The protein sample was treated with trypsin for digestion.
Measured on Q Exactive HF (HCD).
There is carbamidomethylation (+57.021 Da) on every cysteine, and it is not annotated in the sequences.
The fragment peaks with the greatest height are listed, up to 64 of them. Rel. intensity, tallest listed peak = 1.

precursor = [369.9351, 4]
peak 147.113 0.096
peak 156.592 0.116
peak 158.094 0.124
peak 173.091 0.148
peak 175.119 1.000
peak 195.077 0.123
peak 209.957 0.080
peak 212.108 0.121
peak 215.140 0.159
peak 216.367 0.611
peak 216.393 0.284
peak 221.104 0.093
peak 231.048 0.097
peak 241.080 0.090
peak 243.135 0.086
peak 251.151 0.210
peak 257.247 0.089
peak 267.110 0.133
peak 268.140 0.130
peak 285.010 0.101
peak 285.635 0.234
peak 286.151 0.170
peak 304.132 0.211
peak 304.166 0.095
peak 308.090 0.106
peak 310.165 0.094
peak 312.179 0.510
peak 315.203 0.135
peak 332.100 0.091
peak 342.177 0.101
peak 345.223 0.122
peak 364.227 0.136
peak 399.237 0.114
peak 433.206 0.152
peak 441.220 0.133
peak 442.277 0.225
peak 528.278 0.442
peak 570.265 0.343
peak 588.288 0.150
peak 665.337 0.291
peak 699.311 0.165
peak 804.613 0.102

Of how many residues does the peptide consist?
It contains 11 residues.

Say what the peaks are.
156.592 → y2^2+
158.094 → y1-NH3
175.119 → y1
212.108 → y3-H2O^2+
215.140 → int LE-CO
243.135 → int LE
251.151 → int HL
267.110 → int EH
268.140 → b2-H2O
285.635 → y4^2+
286.151 → b2
312.179 → y2
399.237 → b3
441.220 → y3
528.278 → b4
570.265 → y4
665.337 → b5
699.311 → y5

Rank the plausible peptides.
{"ERLEHLEEEHR": "secure, 99%"}

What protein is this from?
Plectin (PLEC, A0A3Q1MRS3), residues 2763 to 2773.